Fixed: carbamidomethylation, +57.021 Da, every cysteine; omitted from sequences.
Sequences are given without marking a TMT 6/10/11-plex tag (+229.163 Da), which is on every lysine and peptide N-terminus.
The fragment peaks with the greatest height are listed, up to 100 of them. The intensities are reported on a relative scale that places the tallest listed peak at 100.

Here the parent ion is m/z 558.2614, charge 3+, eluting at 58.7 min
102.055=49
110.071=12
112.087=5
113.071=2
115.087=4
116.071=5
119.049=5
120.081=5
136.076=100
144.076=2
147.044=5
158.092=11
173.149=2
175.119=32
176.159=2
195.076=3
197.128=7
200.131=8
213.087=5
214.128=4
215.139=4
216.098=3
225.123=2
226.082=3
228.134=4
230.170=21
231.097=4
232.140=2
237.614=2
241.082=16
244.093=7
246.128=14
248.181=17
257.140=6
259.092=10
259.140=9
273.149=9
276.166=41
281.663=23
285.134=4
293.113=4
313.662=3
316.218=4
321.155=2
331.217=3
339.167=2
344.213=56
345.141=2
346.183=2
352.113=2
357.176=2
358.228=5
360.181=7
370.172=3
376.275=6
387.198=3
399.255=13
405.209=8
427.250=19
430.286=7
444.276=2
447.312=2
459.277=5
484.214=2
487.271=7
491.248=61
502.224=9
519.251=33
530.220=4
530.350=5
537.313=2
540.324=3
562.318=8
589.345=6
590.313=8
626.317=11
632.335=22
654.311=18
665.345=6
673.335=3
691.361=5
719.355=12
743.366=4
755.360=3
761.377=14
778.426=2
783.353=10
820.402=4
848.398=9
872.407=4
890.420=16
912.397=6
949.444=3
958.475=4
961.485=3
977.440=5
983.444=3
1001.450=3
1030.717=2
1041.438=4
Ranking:
- NM(+15.99)YEEEINETR (confidence 99%)
Modifications: oxidation on M2 | Theoretical neutral mass: 1671.7613 Da | Precursor mass error: +0.6 ppm | Share of listed intensity explained: 70% | Bond coverage: 10 of 10 | Neutral mass: 1671.762 Da | Order not fixed by the main ion series: none
Marked peaks: 175.119 [y1]; 276.166 [y2]; 405.209 [y3]; 519.251 [y4]; 632.335 [y5]; 761.377 [y6]; 890.420 [y7]; 344.213 [b1]; 491.248 [b2]; 654.311 [b3]; 783.353 [b4]; 912.397 [b5]; 1041.438 [b6]; 158.092 [y1-NH3]; 259.140 [y2-NH3]; 387.198 [y3-H2O]; 502.224 [y4-NH3]; 743.366 [y6-H2O]; 872.407 [y7-H2O]; 1001.450 [y8-H2O]; 427.250 [b2-CH4SO]; 590.313 [b3-CH4SO]; 719.355 [b4-CH4SO]; 848.398 [b5-CH4SO]; 977.440 [b6-CH4SO]; 316.218 [a1]; 626.317 [a3]; 755.360 [a4]; 213.087 [int. ET-H2O]; 216.098 [int. NE-CO]; 226.082 [int. NE-H2O]; 228.134 [int. IN]; 231.097 [int. ET]; 241.082 [int. EE-H2O]; 244.093 [int. NE]; 259.092 [int. EE]; 293.113 [int. YE]; 339.167 [int. EIN-H2O]; 345.141 [int. NET]; 357.176 [int. EIN]; 102.055 [imm E]; 112.087 [imm R-NH3]; 136.076 [imm Y]; 230.170 [whole tag]

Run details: Sample organism: Mus musculus. Recorded for this sample: material: primary lung fibroblasts; tmt channels: control, hypoosmotic, hyperosmotic, low temperature, high temperature (duplicates) mixed in one run. Proteolysis was carried out with trypsin. Tandem mass spectra were obtained on Q Exactive by means of HCD fragmentation.